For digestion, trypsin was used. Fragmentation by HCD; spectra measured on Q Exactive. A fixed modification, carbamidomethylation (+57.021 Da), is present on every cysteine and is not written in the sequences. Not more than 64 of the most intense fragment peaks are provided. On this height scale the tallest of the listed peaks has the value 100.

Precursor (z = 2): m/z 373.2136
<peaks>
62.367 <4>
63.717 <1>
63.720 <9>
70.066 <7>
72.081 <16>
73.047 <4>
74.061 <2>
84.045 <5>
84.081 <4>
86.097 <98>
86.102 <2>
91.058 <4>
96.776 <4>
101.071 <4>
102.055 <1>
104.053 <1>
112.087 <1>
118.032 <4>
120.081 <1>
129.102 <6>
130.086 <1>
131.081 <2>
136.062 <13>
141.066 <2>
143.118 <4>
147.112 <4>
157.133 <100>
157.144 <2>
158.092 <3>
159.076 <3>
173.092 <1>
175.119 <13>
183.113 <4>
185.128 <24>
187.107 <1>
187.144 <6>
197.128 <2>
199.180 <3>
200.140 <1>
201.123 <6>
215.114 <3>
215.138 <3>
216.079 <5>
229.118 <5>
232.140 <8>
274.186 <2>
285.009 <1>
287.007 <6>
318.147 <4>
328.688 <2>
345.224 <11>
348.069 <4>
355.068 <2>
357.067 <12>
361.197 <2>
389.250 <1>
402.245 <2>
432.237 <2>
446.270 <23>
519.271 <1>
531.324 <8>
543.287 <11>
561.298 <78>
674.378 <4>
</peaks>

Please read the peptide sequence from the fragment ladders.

The precursor at m/z 373.2136, charge 2+, has a neutral mass of 744.413 Da.

The y series goes from the C-terminus, and its starting value is water plus a proton (19.018):
y1 175.119: +156.101 = R
y2 232.140: +57.021 = G
y3 345.224: +113.084 = L/I
y4 446.270: +101.046 = T
y5 561.298: +115.028 = D
y6 674.378: +113.080 = L/I
From: last y ion; to: whole peptide (MH+); difference: 71.04 = A

matched_peptide = ALDTIGR; calculated_mass = 744.413 Da. The masses do not tell L from I, so that choice is not read from the ladders.

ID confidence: 99%
Marked peaks: 157.133 is a2, 86.097 is immonium L/I, 561.298 is y5, 185.128 is b2, 446.270 is y4, 175.119 is y1, 543.287 is y5-H2O, 345.224 is y3, 232.140 is y2, 201.123 is LD-CO internal, 187.144 is TI-CO internal, 229.118 is LD internal, 674.378 is y6, 215.138 is TI internal, 215.114 is y2-NH3, 158.092 is y1-NH3, 197.128 is TI-H2O internal, 74.061 is immonium T, 328.688 is y6-H2O 2+, 112.087 is immonium R-NH3